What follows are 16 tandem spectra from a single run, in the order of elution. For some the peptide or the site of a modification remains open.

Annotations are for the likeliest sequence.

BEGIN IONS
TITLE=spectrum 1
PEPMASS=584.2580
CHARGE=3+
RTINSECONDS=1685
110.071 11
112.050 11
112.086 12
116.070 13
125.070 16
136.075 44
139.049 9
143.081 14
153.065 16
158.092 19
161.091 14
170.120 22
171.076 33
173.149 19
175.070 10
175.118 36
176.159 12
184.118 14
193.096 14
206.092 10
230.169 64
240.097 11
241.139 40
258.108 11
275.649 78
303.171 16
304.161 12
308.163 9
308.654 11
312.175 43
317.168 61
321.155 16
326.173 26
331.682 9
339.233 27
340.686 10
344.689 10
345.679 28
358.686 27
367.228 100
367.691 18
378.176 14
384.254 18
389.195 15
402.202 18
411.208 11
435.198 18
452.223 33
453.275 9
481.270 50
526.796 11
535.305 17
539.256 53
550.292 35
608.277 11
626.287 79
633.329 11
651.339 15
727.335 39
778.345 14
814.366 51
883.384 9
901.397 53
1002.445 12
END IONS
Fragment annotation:
175.118,y1
452.223,y4
539.256,y5
626.287,y6
727.335,y7
814.366,y8
901.397,y9
1002.445,y10
367.228,b1
184.118,b1^2
481.270,b2
241.139,b2^2
158.092,y1-NH3
321.155,y2-NH3
378.176,y3-NH3
435.198,y4-NH3
608.277,y6-H2O
883.384,y9-H2O
550.292,b3-H3PO4
275.649,b3-H3PO4^2
651.339,b4-H3PO4
326.173,b4-H3PO4^2
339.233,a1
453.275,a2
175.070,SS internal
110.071,imm H
112.086,imm R-NH3
136.075,imm Y
230.169,cleaved tag
Possible peptides:
#1 (+229.16)-HNS(+79.97)TTSSTSSGGYR, probability 95%
Precursor error: -0.0 ppm; Share of listed intensity explained: 62%

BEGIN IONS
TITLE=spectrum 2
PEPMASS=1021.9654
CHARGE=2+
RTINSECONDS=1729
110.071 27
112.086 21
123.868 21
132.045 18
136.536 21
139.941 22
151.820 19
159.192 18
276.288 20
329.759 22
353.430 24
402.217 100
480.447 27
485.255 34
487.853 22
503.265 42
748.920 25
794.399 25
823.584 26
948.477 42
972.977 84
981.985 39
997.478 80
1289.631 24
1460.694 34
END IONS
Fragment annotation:
997.478,y11
402.217,b2
503.265,b3
794.399,b6
485.255,b3-H2O
948.477,b8-H3PO4
972.977,parent-H3PO4^2
110.071,imm H
112.086,imm R-NH3
Possible peptides:
#1 (+229.16)-GDTPGHAT(+79.97)PGHGGATSSAR, probability 60%

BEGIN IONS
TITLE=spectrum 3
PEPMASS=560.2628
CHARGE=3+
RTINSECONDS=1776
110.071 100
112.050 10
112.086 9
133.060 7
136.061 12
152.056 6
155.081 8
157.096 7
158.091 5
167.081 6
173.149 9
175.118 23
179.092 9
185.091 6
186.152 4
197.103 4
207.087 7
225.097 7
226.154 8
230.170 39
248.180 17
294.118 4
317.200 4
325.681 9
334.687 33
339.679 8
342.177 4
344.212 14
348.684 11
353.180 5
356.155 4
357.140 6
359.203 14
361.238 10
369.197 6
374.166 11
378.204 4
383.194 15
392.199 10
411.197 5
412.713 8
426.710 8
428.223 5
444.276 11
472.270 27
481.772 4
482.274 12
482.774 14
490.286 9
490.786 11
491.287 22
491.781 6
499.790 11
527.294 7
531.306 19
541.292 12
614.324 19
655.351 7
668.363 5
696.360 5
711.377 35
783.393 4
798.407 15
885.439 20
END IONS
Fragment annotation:
175.118,y1
359.203,y3
374.166,y10^3
344.212,b1
472.270,b2
696.360,b4
348.684,b4^2
783.393,b5
392.199,b5^2
158.091,y1-NH3
342.177,y3-NH3
428.223,y4-H3PO4
527.294,y5-H3PO4
614.324,y6-H3PO4
711.377,y7-H3PO4
798.407,y8-H3PO4
885.439,y9-H3PO4
541.292,b3-H2O
339.679,b4-H2O^2
383.194,b5-H2O^2
426.710,b6-H2O^2
444.276,a2
531.306,a3
668.363,a4
157.096,SP-CO internal
167.081,SP-H2O internal
185.091,SP internal
197.103,SH-CO internal
207.087,SH-H2O internal
225.097,SH internal
110.071,imm H
112.086,imm R-NH3
230.170,cleaved tag
Possible peptides:
#1 (+229.16)-NQSHSSPSVS(+79.97)PSR, probability 98%
Precursor error: -0.5 ppm; Share of listed intensity explained: 64%

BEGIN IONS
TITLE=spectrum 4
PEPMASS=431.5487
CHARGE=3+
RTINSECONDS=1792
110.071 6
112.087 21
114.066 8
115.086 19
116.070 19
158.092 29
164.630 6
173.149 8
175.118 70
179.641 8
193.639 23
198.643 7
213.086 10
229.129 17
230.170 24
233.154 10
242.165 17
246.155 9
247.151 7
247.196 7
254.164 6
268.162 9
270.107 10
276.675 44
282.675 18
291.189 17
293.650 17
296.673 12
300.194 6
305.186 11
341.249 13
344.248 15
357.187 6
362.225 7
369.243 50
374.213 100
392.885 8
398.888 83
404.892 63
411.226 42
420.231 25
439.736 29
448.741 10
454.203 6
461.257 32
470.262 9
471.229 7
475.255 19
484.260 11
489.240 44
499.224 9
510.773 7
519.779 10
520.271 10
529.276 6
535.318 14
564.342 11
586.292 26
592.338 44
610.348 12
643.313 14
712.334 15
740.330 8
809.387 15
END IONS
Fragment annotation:
175.118,y1
246.155,y2
374.213,y4
489.240,y5
586.292,y6
293.650,y6^2
643.313,y7
193.639,b1^2
242.165,b2^2
158.092,y1-NH3
229.129,y2-NH3
357.187,y4-NH3
471.229,y5-H2O
712.334,y8-H3PO4
809.387,y9-H3PO4
276.675,b3-H3PO4^2
305.186,b4-H3PO4^2
411.226,b6-H3PO4^2
439.736,b7-H3PO4^2
475.255,b8-H3PO4^2
510.773,b9-H3PO4^2
398.888,parent-H3PO4^3
213.086,PD internal
270.107,GPD internal
112.087,imm R-NH3
230.170,cleaved tag
Possible peptides:
#1 (+229.16)-RPS(+79.97)GPDGAAR, probability 99%
Precursor error: +0.4 ppm; Share of listed intensity explained: 56%

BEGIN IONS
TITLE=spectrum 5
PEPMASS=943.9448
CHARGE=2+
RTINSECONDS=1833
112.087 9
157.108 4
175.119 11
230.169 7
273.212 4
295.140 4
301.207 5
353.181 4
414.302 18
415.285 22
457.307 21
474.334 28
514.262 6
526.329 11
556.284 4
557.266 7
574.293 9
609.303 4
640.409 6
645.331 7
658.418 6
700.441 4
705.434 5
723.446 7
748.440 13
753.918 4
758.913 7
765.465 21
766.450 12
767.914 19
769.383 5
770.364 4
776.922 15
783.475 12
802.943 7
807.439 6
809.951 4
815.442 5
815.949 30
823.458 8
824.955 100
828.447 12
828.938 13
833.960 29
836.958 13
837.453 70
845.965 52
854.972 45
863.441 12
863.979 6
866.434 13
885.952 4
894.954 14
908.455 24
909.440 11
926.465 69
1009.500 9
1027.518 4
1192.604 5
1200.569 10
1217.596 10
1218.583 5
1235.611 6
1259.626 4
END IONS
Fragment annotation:
175.119,y1
574.293,y5
645.331,y6
926.465,y9
301.207,b1
457.307,b2
157.108,y1-H2O
556.284,y5-H2O
557.266,y5-NH3
908.455,y9-H2O
909.440,y9-NH3
1009.500,y10-H3PO4
526.329,b3-H3PO4
863.441,b5-H3PO4
273.212,a1
894.954,parent-H3PO4^2
353.181,PPSA internal
112.087,imm R-NH3
230.169,cleaved tag
Possible peptides:
#1 (+229.16)-ARS(+79.97)RT(+79.97)PPSAPSQSR, probability 95%
Precursor error: -0.7 ppm; Share of listed intensity explained: 26%

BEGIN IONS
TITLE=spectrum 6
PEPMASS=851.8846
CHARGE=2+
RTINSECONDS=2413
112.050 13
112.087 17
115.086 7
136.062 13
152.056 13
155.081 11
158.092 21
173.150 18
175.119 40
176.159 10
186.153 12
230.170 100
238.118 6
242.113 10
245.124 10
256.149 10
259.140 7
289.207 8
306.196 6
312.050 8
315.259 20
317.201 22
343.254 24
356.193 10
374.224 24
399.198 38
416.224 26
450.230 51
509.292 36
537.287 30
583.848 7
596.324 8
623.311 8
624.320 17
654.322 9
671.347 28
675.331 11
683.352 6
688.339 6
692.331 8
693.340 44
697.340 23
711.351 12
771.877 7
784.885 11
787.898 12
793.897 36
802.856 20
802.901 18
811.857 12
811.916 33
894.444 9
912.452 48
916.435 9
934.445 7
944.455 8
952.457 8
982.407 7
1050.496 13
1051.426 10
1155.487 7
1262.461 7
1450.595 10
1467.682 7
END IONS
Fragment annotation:
175.119,y1
416.224,y4
671.347,y7
912.452,y10
317.201,b1
374.224,b2
537.287,b3
624.320,b4
158.092,y1-NH3
245.124,y2-NH3
399.198,y4-NH3
654.322,y7-NH3
894.444,y10-H2O
693.340,b5-H3PO4
934.445,b8-H3PO4
289.207,a1
509.292,a3
596.324,a4
802.901,parent-H3PO4^2
242.113,PGS internal
112.087,imm R-NH3
230.170,cleaved tag
Possible peptides:
#1 (+229.16)-SGYSS(+79.97)PGSPGTPGSR, probability 95%
Precursor error: -0.9 ppm; Share of listed intensity explained: 51%

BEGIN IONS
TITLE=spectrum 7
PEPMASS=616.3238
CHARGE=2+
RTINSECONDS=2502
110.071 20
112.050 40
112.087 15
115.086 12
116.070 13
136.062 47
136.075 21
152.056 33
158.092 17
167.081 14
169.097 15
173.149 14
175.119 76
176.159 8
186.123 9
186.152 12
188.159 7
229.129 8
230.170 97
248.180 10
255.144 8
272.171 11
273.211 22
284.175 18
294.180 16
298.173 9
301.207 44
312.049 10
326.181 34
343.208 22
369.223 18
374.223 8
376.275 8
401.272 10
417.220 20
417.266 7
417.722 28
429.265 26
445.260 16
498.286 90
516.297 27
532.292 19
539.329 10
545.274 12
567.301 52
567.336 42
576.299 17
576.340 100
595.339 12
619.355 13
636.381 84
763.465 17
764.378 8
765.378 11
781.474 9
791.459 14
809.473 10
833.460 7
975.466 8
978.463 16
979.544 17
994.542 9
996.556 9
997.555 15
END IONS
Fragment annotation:
175.119,y1
343.208,y3
539.329,y5
636.381,y6
301.207,b1
429.265,b2
158.092,y1-NH3
229.129,y2-NH3
326.181,y3-NH3
619.355,y6-NH3
833.460,y8-H3PO4
498.286,b3-H3PO4
595.339,b4-H3PO4
791.459,b6-H3PO4
273.211,a1
401.272,a2
567.336,parent-H3PO4^2
294.180,PPV internal
112.087,imm R-NH3
230.170,cleaved tag
Possible peptides:
#1 (+229.16)-AQS(+79.97)PPVPAR, probability 99%
Precursor error: +0.5 ppm; Share of listed intensity explained: 45%

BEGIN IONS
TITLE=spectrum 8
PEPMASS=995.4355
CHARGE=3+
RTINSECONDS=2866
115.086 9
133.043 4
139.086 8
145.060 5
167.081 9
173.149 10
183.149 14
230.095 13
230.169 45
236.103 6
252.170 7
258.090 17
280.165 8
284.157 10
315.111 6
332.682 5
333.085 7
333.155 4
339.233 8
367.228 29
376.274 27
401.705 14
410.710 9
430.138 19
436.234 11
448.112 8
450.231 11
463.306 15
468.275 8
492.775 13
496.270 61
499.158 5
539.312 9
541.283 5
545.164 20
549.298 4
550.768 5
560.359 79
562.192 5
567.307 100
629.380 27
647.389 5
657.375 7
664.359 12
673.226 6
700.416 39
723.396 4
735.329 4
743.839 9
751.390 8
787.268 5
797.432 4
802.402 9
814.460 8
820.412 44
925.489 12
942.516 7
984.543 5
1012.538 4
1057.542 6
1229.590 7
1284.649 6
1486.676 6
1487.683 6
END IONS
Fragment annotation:
376.274,y1
463.306,y2
560.359,y3
367.228,b1
496.270,b2
567.307,b3
284.157,b3^2
664.359,b4
332.682,b4^2
751.390,b5
629.380,y4-H3PO4
700.416,y5-H3PO4
814.460,y6-H3PO4
942.516,y7-H3PO4
1057.542,y8-H3PO4
1229.590,y10-H3PO4
1486.676,y12-H3PO4
743.839,y12-H3PO4^2
549.298,b3-H2O
820.412,b6-H3PO4
410.710,b6-H3PO4^2
339.233,a1
468.275,a2
539.312,a3
723.396,a5
145.060,SG internal
230.095,PC(+57.02)-CO internal
258.090,PC(+57.02) internal
315.111,PC(+57.02)G internal
333.085,C(+57.02)GD internal
430.138,PC(+57.02)GD internal
448.112,C(+57.02)GDD internal
545.164,PC(+57.02)GDD internal
673.226,PC(+57.02)GDDQ internal
133.043,imm C(cam)
230.169,cleaved tag
1487.683,y12-H3PO4 iso1
Possible peptides:
#1 (+229.16)-HEAPSS(+79.97)PISGQPC(+57.02)GDDQNAS(+79.97)PSK(+229.16), probability 95%
Precursor error: +0.7 ppm; Share of listed intensity explained: 77%

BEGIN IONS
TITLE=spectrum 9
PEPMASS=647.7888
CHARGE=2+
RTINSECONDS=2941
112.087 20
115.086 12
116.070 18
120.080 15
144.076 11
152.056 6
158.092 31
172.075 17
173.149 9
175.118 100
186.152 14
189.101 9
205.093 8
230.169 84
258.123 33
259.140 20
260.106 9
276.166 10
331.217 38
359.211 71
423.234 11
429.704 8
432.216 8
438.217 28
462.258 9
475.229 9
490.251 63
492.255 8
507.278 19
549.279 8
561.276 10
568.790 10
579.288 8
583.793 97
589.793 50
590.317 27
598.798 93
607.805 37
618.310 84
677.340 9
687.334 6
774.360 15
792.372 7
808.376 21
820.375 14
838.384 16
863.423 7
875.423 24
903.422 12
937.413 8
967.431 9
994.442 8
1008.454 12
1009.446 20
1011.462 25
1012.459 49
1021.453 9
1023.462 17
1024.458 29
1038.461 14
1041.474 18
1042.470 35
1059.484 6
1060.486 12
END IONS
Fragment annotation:
175.118,y1
276.166,y2
423.234,y3
359.211,b1
490.251,b2
618.310,b3
158.092,y1-NH3
259.140,y2-NH3
492.255,y4-H3PO4
579.288,y5-H3PO4
838.384,y7-H3PO4
687.334,b4-H2O
774.360,b5-H3PO4
331.217,a1
462.258,a2
590.317,a3
598.798,parent-H3PO4^2
260.106,MQ internal
112.087,imm R-NH3
120.080,imm F
230.169,cleaved tag
Possible peptides:
#1 (+229.16)-EMQSS(+79.97)FTR, probability 85%
#2 (+229.16)-EMQS(+79.97)SFTR, probability 10%
Precursor error: +0.2 ppm; Share of listed intensity explained: 48%

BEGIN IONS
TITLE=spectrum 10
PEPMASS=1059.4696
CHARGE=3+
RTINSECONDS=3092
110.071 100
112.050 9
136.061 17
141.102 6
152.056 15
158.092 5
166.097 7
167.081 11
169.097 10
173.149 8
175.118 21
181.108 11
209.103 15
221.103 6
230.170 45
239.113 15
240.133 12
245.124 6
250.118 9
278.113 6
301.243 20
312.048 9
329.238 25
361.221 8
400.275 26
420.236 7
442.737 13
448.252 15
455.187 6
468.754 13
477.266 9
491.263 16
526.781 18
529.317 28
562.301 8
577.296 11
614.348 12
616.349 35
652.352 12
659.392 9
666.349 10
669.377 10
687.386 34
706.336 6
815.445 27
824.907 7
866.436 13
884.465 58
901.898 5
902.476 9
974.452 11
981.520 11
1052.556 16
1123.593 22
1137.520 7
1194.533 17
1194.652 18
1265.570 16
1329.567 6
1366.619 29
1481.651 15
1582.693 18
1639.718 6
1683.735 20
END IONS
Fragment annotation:
175.118,y1
361.221,y3
448.252,y4
577.296,y5
706.336,y6
1329.567,y12
329.238,b1
400.275,b2
529.317,b3
616.349,b4
687.386,b5
815.445,b6
158.092,y1-NH3
245.124,y2-NH3
974.452,y9-CH4SO
1137.520,y10-CH4SO
1194.533,y11-CH4SO
1265.570,y12-CH4SO
1366.619,y13-CH4SO
1481.651,y14-CH4SO
1582.693,y15-CH4SO
1683.735,y16-CH4SO
669.377,b5-H2O
884.465,b7-H3PO4
981.520,b8-H3PO4
1052.556,b9-H3PO4
1123.593,b10-H3PO4
666.349,b12-H3PO4^2
824.907,b15-H3PO4^2
301.243,a1
659.392,a5
141.102,PA-CO internal
169.097,PA internal
181.108,AH-CO internal
209.103,AH internal
221.103,HT-H2O internal
239.113,HT internal
240.133,PAA internal
250.118,YN-CO internal
278.113,YN internal
455.187,HTTD internal
110.071,imm H
230.170,cleaved tag
Possible peptides:
#1 (+229.16)-VAESAQS(+79.97)PAAAHTTDTAGYNAM(+15.99)EESVSR, probability 99%
Precursor error: -3.1 ppm; Share of listed intensity explained: 77%

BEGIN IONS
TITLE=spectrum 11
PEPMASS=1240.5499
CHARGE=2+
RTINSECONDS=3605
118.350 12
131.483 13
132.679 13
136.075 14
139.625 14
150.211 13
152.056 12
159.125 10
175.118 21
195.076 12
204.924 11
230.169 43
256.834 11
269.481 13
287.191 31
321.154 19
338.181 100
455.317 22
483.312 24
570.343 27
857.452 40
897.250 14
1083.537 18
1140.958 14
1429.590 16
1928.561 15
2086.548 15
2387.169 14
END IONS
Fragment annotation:
175.118,y1
338.181,y2
287.191,b1
483.312,b3
570.343,b4
857.452,b7
1083.537,b9
321.154,y2-NH3
455.317,a3
136.075,imm Y
230.169,cleaved tag
Possible peptides:
#1 (+229.16)-GPVSGTEPEPVYS(+79.97)M(+15.99)EAADYR, probability 70%
#2 (+229.16)-GPVSGTEPEPVY(+79.97)SM(+15.99)EAADYR, probability 20%

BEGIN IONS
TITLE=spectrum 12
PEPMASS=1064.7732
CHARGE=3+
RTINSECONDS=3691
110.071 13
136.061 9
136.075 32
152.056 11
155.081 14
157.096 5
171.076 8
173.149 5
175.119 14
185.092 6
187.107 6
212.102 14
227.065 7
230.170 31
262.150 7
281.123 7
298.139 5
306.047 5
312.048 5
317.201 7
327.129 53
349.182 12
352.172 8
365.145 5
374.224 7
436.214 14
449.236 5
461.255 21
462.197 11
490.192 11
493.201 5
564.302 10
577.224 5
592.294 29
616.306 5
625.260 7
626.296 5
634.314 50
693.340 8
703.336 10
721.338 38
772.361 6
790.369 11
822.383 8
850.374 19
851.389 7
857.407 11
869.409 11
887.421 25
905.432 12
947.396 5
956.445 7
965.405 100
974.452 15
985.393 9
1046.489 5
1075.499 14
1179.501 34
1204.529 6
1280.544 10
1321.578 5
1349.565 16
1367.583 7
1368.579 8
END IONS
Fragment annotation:
175.119,y1
262.150,y2
349.182,y3
436.214,y4
634.314,y6
985.393,y9
493.201,y9^2
317.201,b1
374.224,b2
461.255,b3
592.294,b4
721.338,b5
850.374,b6
965.405,b7
1179.501,b9
1280.544,b10
1367.583,b11
616.306,y6-H2O
352.172,y7-H3PO4^2
790.369,y8-H3PO4
887.421,y9-H3PO4
974.452,y10-H3PO4
1075.499,y11-H3PO4
947.396,b7-H2O
1349.565,b11-H2O
564.302,a4
693.340,a5
822.383,a6
155.081,PG internal
157.096,SP-CO internal
185.092,SP internal
212.102,PGG internal
327.129,PGGD internal
490.192,PGGDY internal
136.075,imm Y
230.170,cleaved tag
1368.579,b11 iso1
Possible peptides:
#1 (+229.16)-SGSMEEDVDTSPGGDYYTSPSS(+79.97)PTSSSR, probability 99%
Precursor error: +0.4 ppm; Share of listed intensity explained: 78%

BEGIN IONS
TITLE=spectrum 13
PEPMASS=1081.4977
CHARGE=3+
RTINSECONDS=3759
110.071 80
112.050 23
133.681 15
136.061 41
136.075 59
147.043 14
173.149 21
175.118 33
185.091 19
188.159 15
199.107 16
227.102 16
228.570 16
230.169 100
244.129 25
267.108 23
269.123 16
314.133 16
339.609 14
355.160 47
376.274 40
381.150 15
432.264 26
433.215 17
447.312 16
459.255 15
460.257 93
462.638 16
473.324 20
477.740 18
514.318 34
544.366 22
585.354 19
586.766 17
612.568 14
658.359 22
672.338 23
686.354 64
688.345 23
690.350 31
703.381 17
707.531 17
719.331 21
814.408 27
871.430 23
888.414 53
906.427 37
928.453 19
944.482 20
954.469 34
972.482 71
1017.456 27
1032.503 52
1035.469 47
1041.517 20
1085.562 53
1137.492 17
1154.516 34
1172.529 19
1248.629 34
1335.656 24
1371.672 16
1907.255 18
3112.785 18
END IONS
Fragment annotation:
175.118,y1
433.215,y4
690.350,y7
906.427,y9
1035.469,y10
1172.529,y11
586.766,y11^2
460.257,b2
686.354,b4
814.408,b5
871.430,b6
972.482,b7
1085.562,b8
1248.629,b9
1335.656,b10
672.338,y7-H2O
888.414,y9-H2O
1017.456,y10-H2O
1154.516,y11-H2O
954.469,b7-H2O
432.264,a2
658.359,a4
944.482,a7
185.091,SP internal
199.107,EP-CO internal
227.102,EP internal
267.108,HE internal
314.133,SPE internal
355.160,PEQ internal
110.071,imm H
136.075,imm Y
230.169,cleaved tag
Possible peptides:
#1 (+229.16)-TEPEQGTLYSPEQTS(+79.97)LHESEGSLGNSR, probability 60%
#2 (+229.16)-TEPEQGTLYSPEQT(+79.97)SLHESEGSLGNSR, probability 35%

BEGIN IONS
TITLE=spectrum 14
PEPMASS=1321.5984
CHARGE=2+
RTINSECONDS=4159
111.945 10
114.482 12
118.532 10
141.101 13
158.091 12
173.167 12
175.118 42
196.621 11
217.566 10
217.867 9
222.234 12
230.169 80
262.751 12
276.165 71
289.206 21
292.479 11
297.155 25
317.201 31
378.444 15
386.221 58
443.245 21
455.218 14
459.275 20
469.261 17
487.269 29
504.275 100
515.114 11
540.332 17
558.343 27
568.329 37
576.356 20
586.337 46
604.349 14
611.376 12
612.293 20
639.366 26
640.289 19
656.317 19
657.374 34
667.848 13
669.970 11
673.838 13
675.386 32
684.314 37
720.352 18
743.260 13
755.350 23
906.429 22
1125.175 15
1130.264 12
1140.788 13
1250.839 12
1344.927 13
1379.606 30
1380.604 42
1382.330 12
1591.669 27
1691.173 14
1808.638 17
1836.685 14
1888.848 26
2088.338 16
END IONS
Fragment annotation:
175.118,y1
276.165,y2
504.275,y4
720.352,y6
906.429,y7
1379.606,y12
1591.669,y14
317.201,b1
684.314,b4
755.350,b5
158.091,y1-NH3
386.221,b2-H3PO4
487.269,b3-H3PO4
586.337,b4-H3PO4
657.374,b5-H3PO4
289.206,a1
656.317,a4
297.155,PAQ internal
230.169,cleaved tag
1380.604,y12 iso1
Possible peptides:
#1 (+229.16)-SS(+79.97)TVAPAQPDGAESEWTDVETR, probability 85%
#2 (+229.16)-SST(+79.97)VAPAQPDGAESEWTDVETR, probability 15%
Precursor error: +2.8 ppm; Share of listed intensity explained: 54%

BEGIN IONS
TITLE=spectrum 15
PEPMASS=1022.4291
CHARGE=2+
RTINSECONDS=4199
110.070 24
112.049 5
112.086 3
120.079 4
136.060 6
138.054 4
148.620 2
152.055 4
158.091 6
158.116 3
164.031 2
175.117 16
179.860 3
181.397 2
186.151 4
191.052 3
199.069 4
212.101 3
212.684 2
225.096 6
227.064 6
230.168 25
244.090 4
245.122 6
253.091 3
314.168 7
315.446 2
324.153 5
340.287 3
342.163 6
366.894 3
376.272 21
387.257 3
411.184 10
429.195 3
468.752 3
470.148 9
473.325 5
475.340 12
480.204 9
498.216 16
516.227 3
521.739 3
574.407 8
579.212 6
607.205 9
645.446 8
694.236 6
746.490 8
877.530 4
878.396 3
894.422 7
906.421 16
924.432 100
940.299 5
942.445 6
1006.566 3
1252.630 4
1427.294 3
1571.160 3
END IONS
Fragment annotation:
376.272,y1
475.340,y2
574.407,y3
645.446,y4
746.490,y5
877.530,y6
1006.566,y7
1252.630,y9
227.064,b2-H3PO4
470.148,b4-H3PO4
607.205,b5-H3PO4
694.236,b6-H3PO4
940.299,b8-H3PO4
110.070,imm H
230.168,cleaved tag
Possible peptides:
#1 (+42.01)-S(+79.97)DQDHSMDEMTAVVK(+229.16), probability 95%
Precursor error: -4.5 ppm; Share of listed intensity explained: 32%

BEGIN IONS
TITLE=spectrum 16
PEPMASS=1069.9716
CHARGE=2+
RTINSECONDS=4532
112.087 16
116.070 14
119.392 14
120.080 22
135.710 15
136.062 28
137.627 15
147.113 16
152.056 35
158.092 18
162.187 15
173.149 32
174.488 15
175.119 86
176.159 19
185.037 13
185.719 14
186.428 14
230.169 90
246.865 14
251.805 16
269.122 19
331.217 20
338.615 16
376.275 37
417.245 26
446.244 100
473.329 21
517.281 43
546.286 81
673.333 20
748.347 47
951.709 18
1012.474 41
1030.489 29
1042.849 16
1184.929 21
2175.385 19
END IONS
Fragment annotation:
175.119,y1
417.245,y3
546.286,y4
748.347,y6
331.217,b1
446.244,b2
517.281,b3
158.092,y1-NH3
673.333,b5-H3PO4
112.087,imm R-NH3
120.080,imm F
230.169,cleaved tag
Possible peptides:
#1 (+229.16)-TDASS(+79.97)ASSFLDSDELER, probability 35%
#2 (+229.16)-TDASSAS(+79.97)SFLDSDELER, probability 25%
#3 (+229.16)-TDAS(+79.97)SASSFLDSDELER, probability 20%
#4 (+229.16)-TDASSASS(+79.97)FLDSDELER, probability 20%

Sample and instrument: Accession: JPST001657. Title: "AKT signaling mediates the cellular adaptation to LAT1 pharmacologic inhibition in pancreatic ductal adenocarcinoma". Material from Homo sapiens was analysed. Cell lysates digested, labelled with tandem mass tags, phosphopeptides enriched by immobilized metal affinity chromatography (stepwise elution fractions); LC-MS/MS on a Q Exactive with MS2-based TMT quantitation. Proteolysis was carried out with trypsin. The experiment used Q Exactive as its mass spectrometer.